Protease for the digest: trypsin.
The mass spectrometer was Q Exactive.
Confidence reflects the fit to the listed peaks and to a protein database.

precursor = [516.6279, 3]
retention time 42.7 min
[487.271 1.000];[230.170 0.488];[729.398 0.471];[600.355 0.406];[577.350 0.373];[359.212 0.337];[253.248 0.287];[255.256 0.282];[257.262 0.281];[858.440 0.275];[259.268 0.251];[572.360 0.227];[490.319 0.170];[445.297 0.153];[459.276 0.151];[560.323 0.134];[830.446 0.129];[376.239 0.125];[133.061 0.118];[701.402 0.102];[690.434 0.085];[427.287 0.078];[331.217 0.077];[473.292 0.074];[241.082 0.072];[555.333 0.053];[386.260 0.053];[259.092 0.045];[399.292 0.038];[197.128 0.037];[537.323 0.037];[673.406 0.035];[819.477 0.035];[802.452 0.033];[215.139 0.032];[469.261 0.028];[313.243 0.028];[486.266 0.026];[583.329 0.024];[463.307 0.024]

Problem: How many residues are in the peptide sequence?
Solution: 9 residues long.

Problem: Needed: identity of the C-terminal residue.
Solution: Asparagine, N.

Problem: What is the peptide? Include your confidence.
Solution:
* [+229.1629]-EQIEELSK[+229.1629]N [almost certain, 99%]

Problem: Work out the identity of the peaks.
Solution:
487.271	b2
230.170	cleaved tag
729.398	b4
600.355	b3
577.350	y3
359.212	b1
858.440	b5
572.360	a3
490.319	y2
445.297	internal-SK[+229.1629]
459.276	a2
560.323	y3-NH3
830.446	a5
133.061	y1
701.402	a4
690.434	y4
427.287	internal-SK[+229.1629]-H2O
331.217	a1
473.292	y2-NH3
241.082	internal-EE-H2O
259.092	internal-EE
673.406	y4-NH3
819.477	y5
802.452	y5-NH3
469.261	b2-H2O
583.329	b3-NH3

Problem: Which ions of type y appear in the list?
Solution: y1, y2, y3, y4 and y5.

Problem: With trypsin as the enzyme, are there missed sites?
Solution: The enzyme failed to cut after K8, giving a count of 1.

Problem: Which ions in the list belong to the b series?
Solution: b1, b2, b3, b4 and b5.